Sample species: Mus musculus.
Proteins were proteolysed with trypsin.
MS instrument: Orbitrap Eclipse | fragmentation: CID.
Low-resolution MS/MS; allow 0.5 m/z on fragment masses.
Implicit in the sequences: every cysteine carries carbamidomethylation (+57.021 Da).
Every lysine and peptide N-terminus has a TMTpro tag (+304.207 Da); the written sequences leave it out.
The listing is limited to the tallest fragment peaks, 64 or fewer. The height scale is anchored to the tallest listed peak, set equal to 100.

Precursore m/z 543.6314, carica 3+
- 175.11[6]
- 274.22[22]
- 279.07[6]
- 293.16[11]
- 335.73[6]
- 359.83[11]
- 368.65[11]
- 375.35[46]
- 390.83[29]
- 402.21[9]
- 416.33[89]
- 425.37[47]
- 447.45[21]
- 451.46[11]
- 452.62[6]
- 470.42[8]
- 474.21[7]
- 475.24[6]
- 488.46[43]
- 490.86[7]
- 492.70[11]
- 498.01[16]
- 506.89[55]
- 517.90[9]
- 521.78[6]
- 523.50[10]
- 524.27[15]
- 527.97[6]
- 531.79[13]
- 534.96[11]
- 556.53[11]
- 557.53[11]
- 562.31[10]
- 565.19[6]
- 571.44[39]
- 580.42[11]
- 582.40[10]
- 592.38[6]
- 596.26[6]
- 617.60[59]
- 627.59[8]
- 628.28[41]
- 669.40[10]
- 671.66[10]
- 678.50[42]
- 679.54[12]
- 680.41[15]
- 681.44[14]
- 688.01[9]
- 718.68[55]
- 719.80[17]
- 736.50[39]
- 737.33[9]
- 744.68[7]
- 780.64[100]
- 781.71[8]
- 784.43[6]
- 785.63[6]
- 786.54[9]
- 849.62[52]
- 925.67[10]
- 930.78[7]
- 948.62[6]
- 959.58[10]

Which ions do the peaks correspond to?
m/z 175.11: y1
m/z 274.22: y2
m/z 375.35: y3
m/z 390.83: y6++
m/z 416.33: b6-H2O++
m/z 425.37: b6++
m/z 447.45: y7++
m/z 470.42: y4-H2O
m/z 488.46: y4
m/z 490.86: y8++
m/z 498.01: b7-H2O++
m/z 506.89: b7++
m/z 571.44: b8++
m/z 592.38: b3
m/z 617.60: y5
m/z 628.28: b9++
m/z 678.50: b10++
m/z 736.50: b5
m/z 737.33: b5 M+1
m/z 780.64: y6
m/z 781.71: y6 M+1
m/z 849.62: b6

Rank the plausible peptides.
TDAGSLYELTVR, high, 99%